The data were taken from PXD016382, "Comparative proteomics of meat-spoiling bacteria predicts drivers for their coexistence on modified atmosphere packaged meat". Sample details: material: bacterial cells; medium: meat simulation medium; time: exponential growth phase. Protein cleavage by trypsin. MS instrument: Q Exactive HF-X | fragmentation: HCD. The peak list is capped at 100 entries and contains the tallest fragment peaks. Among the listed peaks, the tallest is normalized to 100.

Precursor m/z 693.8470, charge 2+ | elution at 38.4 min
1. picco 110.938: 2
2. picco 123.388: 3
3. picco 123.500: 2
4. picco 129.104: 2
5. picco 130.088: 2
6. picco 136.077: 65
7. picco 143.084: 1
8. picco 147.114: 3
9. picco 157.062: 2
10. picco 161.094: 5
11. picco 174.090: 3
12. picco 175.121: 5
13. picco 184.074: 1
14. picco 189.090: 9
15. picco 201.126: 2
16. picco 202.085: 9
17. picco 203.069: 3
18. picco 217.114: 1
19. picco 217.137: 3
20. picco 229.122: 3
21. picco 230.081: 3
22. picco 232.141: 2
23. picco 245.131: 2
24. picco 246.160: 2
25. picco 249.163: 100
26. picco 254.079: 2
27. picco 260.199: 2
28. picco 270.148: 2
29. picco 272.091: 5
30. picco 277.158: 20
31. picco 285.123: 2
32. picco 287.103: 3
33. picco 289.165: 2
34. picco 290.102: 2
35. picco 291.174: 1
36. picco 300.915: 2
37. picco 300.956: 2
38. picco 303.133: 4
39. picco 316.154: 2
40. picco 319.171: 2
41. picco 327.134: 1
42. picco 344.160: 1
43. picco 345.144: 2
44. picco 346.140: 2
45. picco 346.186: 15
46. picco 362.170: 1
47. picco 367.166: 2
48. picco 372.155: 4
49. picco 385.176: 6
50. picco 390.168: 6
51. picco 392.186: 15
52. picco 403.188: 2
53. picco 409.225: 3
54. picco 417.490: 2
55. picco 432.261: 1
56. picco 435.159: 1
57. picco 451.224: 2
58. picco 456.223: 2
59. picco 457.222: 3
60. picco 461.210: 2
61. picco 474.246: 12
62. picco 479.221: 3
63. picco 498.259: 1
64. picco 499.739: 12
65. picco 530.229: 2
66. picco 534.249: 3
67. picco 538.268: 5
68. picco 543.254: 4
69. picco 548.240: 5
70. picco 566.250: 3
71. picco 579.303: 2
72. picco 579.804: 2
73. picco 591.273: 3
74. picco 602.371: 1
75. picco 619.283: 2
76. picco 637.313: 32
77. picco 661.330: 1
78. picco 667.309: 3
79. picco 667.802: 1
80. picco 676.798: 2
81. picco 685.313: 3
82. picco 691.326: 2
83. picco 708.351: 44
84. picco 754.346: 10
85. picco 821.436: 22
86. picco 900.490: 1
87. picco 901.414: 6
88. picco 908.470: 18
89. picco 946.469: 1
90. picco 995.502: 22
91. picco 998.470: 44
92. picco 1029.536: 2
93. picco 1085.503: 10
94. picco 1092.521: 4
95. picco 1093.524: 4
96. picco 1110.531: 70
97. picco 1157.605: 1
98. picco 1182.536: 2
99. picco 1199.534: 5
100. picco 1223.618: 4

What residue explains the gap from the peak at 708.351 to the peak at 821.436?
Peak-to-peak difference 113.085; matches leucine or isoleucine (L/I), residue mass 113.084.

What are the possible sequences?
YIDSSLAYQGGGR - firm

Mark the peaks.
136.08 Imm-Y | 175.12 y1 | 201.13 internal SL | 203.07 internal DS | 229.12 internal ID | 232.14 y2 | 249.16 a2 | 272.09 internal DSS-H2O | 277.16 b2 | 289.17 y3 | 290.10 internal DSS | 316.15 internal IDS | 346.19 y4 | 392.19 b3 | 403.19 internal IDSS | 451.22 a4 | 457.22 y5-NH3 | 461.21 b4-H2O | 474.25 y5 | 479.22 b4 | 498.26 y10^2 | 548.24 b5-H2O | 566.25 b5 | 637.31 y6 | 661.33 b6-H2O | 691.33 y7-NH3 | 708.35 y7 | 821.44 y8 | 908.47 y9 | 995.50 y10 | 1092.52 y11-H2O | 1093.52 y11-H2O M+1 | 1110.53 y11 | 1223.62 y12
Further peaks fit a co-eluting peptide: TSNSPFSEEYAR [z=2] - 189.09 b2 | 246.16 y2 | 303.13 b3 | 390.17 b4 | 409.23 y3 | 538.27 y4 | 667.31 y5 | 754.35 y6 | 901.41 y7 | 998.47 y8 | 1085.50 y9